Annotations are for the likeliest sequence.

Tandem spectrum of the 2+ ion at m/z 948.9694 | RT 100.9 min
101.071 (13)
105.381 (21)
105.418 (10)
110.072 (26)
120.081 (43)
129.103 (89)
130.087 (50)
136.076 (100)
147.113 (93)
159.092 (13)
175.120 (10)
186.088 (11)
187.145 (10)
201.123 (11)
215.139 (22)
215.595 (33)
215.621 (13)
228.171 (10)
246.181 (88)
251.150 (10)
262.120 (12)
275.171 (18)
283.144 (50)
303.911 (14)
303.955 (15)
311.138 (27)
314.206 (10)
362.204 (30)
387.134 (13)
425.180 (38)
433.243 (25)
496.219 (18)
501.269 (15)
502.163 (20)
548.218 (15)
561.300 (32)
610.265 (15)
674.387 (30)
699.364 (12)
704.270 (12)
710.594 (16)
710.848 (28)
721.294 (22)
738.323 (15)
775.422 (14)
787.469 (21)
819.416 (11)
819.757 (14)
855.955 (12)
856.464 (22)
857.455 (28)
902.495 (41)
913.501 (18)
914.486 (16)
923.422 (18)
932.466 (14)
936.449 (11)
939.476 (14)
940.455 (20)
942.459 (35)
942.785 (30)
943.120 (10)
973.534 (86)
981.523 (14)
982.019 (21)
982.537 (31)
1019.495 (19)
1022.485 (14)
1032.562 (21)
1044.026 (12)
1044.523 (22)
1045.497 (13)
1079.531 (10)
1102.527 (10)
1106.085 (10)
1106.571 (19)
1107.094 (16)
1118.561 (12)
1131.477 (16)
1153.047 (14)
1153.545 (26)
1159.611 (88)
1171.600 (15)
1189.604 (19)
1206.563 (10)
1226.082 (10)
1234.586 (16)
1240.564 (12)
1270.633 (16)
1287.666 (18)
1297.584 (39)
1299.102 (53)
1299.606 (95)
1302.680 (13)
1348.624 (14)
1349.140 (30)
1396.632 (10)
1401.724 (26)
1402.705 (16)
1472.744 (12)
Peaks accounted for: y1 +K (147.113), y3 +GA (275.171), y4 +S (362.204), y5 +A (433.243), y6 +Q (561.300), y7 +L (674.387), y8 +I (787.469), y9 +D (902.495), y10 +A (973.534), y11 +W (1159.611), y12 +Q (1287.666), y13 +N (1401.724), y14 +A (1472.744), b2 +YF (311.138), b3 +N (425.180), b4 +A (496.219), b5 +N (610.265), b6 +Q (738.323), y1-H2O (129.103), y1-NH3 (130.087), y2-NH3 (201.123), y12-NH3 (1270.633), b6-NH3 (721.294), a2 (283.144), precursor-NH3++ (940.455), imm(Q) (101.071), imm(F) (120.081), imm(Y) (136.076), imm(W) (159.092)
Possible identities:
* YFNANQWADILQASGAK	99%
Modified residues: none | Theoretical neutral mass: 1895.9166 Da | Mass error: +4.0 ppm | Bond coverage: 14 of 16 | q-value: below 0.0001 | Species: Mus musculus | Order not shown by the fragments: Y1-F2, G15-A16
Likely interfering peptide: TLVSTVGSMVFSEGEAQR (2+), giving y1 (175.120), b2 (215.139), b3 (314.206), y8 (923.422), y9 (1022.485), y11 (1240.564), y12 (1297.584)

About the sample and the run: The sample was prepared from Mus musculus. Experimental condition: genotype: wild type; health: healthy. enzyme=trypsin. These are HCD spectra acquired on Q Exactive HF-X.